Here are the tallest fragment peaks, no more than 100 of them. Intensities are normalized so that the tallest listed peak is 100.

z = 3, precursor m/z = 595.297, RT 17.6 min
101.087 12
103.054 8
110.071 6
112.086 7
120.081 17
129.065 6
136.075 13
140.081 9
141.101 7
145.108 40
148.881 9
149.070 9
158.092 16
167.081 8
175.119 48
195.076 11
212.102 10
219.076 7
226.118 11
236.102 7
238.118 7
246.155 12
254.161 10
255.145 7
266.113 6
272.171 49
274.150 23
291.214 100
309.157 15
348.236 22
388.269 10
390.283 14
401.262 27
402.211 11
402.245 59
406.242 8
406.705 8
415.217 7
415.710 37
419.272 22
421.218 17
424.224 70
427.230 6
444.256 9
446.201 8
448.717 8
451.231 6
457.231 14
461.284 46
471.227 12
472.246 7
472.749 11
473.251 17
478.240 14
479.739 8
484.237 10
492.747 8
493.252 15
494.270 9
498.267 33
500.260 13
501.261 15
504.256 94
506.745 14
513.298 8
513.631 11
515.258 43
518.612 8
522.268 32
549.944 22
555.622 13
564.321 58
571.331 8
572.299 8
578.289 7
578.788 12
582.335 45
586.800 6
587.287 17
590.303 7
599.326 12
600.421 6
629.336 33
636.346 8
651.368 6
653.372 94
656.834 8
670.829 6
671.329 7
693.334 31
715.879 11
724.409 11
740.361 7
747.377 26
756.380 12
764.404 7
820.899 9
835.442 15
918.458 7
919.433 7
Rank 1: (+144.10)-EQAWQRPDGQPATR [very likely]
Modified residues: an iTRAQ 4-plex tag on the N-terminus
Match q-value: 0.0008
Protein's organism: Homo sapiens
Order not shown by the fragments: W4-R6, P7-D8, G9-Q10, P11-T13
Labelled peaks: 112.086 -> imm. R-NH3, 145.108 -> tag ion, 158.092 -> y1-NH3, 175.119 -> y1, 246.155 -> a1, 274.150 -> b1, 402.211 -> b2, 421.218 -> y8++, 427.230 -> y4-NH3, 444.256 -> y4, 472.246 -> b6++, 473.251 -> b3, 504.256 -> y13+++, 578.289 -> b8++, 629.336 -> y6, 670.829 -> b10++, 671.329 -> b10++ M+1, 747.377 -> y13-NH3++

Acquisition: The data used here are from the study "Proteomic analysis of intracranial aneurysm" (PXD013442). Sample from Homo sapiens. Sample conditions: material: brain vessel tissue; groups in itraq mix: control and three intracranial aneurysm subgroups (pooled). Peptides were generated by digestion with trypsin. Fragment spectra were generated by HCD and measured on LTQ Orbitrap.